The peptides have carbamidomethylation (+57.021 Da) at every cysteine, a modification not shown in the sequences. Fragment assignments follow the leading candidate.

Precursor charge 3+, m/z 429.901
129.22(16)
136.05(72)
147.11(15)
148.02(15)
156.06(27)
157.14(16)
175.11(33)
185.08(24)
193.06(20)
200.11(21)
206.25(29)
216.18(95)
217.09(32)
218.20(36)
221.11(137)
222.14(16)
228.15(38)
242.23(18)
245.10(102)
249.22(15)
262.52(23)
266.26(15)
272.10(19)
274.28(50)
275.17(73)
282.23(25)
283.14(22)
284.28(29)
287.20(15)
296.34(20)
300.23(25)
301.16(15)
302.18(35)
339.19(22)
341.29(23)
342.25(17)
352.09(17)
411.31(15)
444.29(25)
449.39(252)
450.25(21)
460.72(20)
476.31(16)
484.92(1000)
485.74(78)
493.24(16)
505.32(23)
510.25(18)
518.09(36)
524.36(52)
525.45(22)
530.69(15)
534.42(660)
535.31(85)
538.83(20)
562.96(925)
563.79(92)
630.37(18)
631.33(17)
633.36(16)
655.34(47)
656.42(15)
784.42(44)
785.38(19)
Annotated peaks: 175.11 -> y1; 206.25 -> y3^2; 221.11 -> b2; 274.28 -> y2; 302.18 -> b3-18; 449.39 -> y7^2; 484.92 -> y8^2; 524.36 -> y4; 525.45 -> y4+i; 534.42 -> y9^2; 562.96 -> y10^2; 655.34 -> y5; 656.42 -> y5+i; 784.42 -> y6; 785.38 -> y6+i
What it could be:
  YGVALEMLHVR, firm, 99%
Mods: none
Elemental formula: C58H94N16O15S
Explained intensity: 69%
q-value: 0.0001
Taxon: Bdellovibrio bacteriovorus
Neutral mass: 1286.681 Da
Order not fixed by the main ion series: none

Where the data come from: Sample details: organism: Bdellovibrio bacteriovorus; material: cells; extract: sucrose gradient top fraction (soluble cytosolic proteins); method: LTQ Orbitrap Velos, CID, 120 min stepped gradient. Proteolysis was carried out with trypsin. Fragmentation technique: CID. Fragment m/z values are accurate only to about 0.5.